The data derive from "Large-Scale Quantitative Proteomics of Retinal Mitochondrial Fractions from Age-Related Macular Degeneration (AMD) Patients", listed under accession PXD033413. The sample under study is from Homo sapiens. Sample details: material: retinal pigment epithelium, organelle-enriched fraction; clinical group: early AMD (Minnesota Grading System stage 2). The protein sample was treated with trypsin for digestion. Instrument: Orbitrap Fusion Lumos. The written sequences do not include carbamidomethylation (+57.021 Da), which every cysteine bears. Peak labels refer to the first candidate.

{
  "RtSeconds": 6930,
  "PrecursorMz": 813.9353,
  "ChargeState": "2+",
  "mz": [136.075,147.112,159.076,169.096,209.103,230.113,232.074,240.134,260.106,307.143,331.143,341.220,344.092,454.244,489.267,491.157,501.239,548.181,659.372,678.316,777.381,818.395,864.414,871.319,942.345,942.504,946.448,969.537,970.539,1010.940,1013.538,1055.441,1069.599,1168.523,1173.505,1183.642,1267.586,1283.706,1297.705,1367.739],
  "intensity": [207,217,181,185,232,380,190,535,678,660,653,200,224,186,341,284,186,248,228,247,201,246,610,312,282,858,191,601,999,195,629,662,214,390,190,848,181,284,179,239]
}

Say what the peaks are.
y8 at 942.50, y11 at 1183.64, b2 at 260.11, b3 at 331.14, y9 at 1013.54, y4 at 489.27, y6 at 659.37, y1 at 147.11, int(PWGI) at 454.24

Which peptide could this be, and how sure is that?
VCAIGIAPWGIVENK (prob. 99%)